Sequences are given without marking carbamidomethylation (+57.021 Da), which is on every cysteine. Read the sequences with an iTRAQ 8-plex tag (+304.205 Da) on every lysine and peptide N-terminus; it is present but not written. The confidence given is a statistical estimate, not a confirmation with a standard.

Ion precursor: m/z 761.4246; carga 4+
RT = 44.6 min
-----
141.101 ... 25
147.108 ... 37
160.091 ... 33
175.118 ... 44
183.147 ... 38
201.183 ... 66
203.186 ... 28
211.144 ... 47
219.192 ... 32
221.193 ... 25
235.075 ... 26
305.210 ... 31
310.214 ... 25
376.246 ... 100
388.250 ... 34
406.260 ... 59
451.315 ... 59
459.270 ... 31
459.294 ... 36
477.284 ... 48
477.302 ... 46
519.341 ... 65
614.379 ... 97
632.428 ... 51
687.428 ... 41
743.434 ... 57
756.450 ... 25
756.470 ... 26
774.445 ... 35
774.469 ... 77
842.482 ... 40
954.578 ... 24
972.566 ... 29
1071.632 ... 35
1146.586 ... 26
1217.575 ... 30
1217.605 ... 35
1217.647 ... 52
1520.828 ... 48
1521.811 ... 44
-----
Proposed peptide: ATPLSPTVTLSM(ox)SADVPLVVEYK
Reliability: 90%
Other contenders: -
Mods: oxidation on M12; Chemical formula: C123[13C]14H228N30[15N]2O42S; Calculated monoisotopic mass: 3041.6820 Da; Mass error: -4.2 ppm; Cleavages seen: 10 of 22; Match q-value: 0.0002; Source protein: Proliferating cell nuclear antigen (Pcna, P17918); Taxon: Mus musculus; Order not fixed by the main ion series: P3-L4, P6-T7, T9-V19
Fragment assignments: 451.32 -> y1 | 614.38 -> y2 | 743.43 -> y3 | 842.48 -> y4 | 376.25 -> b1 | 477.30 -> b2 | 687.43 -> b4 | 774.47 -> b5 | 972.57 -> b7 | 1071.63 -> b8 | 459.29 -> b2-H2O | 756.45 -> b5-H2O | 310.21 -> int VPL | 305.21 -> whole tag

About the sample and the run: The sample is from Mus musculus. Sample details: material: cultured fibroblast cells; time: 24 h treatment; medium: DMEM with 10% fetal bovine serum; mixed in run: normal NIH-3T3 and Ras-transformed NIH-3T3 cells treated with vehicle (DMSO), geldanamycin, PU-H71 or pochoxime A. The peptides result from digestion with trypsin. Acquired on TripleTOF 5600.